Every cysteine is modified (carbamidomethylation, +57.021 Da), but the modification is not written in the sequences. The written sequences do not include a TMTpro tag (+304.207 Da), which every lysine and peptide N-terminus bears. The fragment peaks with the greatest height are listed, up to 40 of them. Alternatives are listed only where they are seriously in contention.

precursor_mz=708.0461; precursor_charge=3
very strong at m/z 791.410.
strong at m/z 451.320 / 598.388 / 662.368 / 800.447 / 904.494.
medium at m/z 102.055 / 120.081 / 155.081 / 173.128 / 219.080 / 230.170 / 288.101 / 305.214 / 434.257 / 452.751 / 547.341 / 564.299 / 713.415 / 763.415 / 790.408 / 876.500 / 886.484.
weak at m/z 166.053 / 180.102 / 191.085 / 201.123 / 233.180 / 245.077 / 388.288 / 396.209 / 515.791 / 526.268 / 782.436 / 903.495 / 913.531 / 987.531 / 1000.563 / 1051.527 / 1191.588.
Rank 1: ELDELM[+15.9949]ASLSDFK (prob. 99%)
Modified residues: oxidation on M6 | Chemical formula: C81[13C]14H154N16[15N]4O31S | Monoisotopic mass: 2121.1161 Da | Mass error: +0.2 ppm | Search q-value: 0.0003 | Protein: Paxillin (PXN, P49023) | Taxon: Homo sapiens | Precursor neutral mass: 2121.116 Da
Identified fragments:
* 451.320 = y1+
* 598.388 = y2+
* 713.415 = y3+
* 800.447 = y4+
* 913.531 = y5+
* 1000.563 = y6+
* 434.257 = b1+
* 547.341 = b2+
* 662.368 = b3+
* 791.410 = b4+
* 904.494 = b5+
* 1051.527 = b6+
* 782.436 = y4-H2O+
* 886.484 = b5-H2O+
* 987.531 = b6-CH4SO+
* 1191.588 = b8-H2O+
* 763.415 = a4+
* 876.500 = a5+
* 173.128 = internal SL-CO
* 191.085 = internal M[+15.9949]A-CO
* 201.123 = internal SL
* 219.080 = internal M[+15.9949]A
* 245.077 = internal DE
* 102.055 = imm(E)
* 120.081 = imm(F)
* 305.214 = intact tag

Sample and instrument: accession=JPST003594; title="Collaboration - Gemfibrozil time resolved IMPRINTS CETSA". Species of origin: Homo sapiens. Recorded for this sample: strain: PC3; fraction: 12. The peptides come from proteins digested with trypsin. For these measurements the instrument was Q Exactive and fragmentation was done by HCD.